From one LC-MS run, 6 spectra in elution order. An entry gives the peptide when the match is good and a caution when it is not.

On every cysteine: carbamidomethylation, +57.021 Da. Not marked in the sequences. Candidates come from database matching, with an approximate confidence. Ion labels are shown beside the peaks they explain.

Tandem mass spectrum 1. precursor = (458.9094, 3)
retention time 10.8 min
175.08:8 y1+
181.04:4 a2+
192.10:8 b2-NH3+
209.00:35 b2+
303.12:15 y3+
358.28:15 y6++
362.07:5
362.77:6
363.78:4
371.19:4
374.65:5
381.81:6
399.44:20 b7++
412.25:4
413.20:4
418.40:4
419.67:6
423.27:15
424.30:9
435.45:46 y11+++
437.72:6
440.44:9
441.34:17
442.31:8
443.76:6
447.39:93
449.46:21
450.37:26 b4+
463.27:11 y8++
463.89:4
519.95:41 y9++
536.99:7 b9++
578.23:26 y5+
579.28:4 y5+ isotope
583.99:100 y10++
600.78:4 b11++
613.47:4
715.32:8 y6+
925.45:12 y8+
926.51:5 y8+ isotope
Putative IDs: {"AHKIPLHCDGAR": "99%"}
Formula: C58H95N21O16S | Share of listed intensity explained: 62% | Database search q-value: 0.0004 | From protein: Probable low-specificity L-threonine aldolase (gly1, O13940) | Observed mass: 1373.706 Da

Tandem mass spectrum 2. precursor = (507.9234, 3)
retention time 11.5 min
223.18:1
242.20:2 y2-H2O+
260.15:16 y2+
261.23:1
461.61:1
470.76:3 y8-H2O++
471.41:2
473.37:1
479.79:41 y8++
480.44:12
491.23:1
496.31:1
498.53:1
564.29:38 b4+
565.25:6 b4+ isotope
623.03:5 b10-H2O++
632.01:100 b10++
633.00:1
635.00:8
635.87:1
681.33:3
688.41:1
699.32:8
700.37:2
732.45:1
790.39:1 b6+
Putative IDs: {"RYEDPETQKDIK": "90%"}
Formula: C65H104N18O24 | Share of listed intensity explained: 82% | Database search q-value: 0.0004 | From protein: Ribosome-associated molecular chaperone sks2 (sks2, Q10284) | Observed mass: 1520.748 Da

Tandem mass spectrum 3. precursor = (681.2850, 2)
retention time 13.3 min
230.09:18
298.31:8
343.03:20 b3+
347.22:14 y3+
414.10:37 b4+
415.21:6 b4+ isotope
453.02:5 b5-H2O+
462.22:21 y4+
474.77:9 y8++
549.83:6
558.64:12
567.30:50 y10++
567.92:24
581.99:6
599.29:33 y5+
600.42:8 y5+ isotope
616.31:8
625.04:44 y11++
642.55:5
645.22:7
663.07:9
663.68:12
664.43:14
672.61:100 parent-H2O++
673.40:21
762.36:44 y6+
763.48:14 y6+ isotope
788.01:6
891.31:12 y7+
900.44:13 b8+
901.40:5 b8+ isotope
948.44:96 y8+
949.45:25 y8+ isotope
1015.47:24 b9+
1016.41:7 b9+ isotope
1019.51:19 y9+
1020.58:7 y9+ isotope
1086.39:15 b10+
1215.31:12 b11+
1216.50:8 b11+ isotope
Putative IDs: {"[+42.0106]-ADNAGEYHDAEK": "99%"}
Formula: C56H80N16O24 | Share of listed intensity explained: 81% | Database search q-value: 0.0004 | From protein: Plasma membrane ATPase 1 (pma1, P09627) | Observed mass: 1360.555 Da

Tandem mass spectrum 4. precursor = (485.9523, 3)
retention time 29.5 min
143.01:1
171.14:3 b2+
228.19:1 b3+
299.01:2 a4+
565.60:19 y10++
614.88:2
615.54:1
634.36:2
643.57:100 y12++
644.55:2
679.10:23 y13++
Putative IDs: {"VAGVGLSALFHEKK": "90%"}
Formula: C67H110N18O18 | Share of listed intensity explained: 95% | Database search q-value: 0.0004 | From protein: Small ribosomal subunit protein uS12A (rps23, P0CT75) | Observed mass: 1454.835 Da

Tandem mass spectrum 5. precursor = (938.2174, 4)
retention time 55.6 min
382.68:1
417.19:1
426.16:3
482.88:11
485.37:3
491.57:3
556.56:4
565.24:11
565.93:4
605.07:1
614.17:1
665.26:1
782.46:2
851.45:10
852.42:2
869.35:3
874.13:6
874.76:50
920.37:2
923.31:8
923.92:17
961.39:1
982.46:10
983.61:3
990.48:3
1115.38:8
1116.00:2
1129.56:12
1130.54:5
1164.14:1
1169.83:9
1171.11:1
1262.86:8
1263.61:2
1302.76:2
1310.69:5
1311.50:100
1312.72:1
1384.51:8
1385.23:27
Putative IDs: no confident match
Observed mass: 3748.840 Da

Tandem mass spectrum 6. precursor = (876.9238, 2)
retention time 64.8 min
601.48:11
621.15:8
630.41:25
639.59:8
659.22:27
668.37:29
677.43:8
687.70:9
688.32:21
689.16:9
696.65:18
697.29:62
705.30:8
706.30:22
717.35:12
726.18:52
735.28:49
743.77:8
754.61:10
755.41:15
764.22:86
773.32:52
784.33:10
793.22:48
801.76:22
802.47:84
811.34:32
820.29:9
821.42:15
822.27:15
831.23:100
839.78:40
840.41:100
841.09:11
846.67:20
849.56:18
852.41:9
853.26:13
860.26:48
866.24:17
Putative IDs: unidentified
Observed mass: 1751.833 Da

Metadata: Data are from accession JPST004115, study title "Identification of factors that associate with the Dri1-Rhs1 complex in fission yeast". In terms of species, the sample is from Schizosaccharomyces pombe. The study identifies fission yeast proteins that co-purify with the Dri1-Rhs1 complex, linked to ribosome biogenesis. Affinity purifications of the complex are compared with mock purifications in four replicates each, analysed by LC-MS. Recorded for this sample: treatment: mock pull-down. The proteins were cleaved with trypsin. Spectra from LTQ Orbitrap. Fragment tolerance: 0.5 m/z.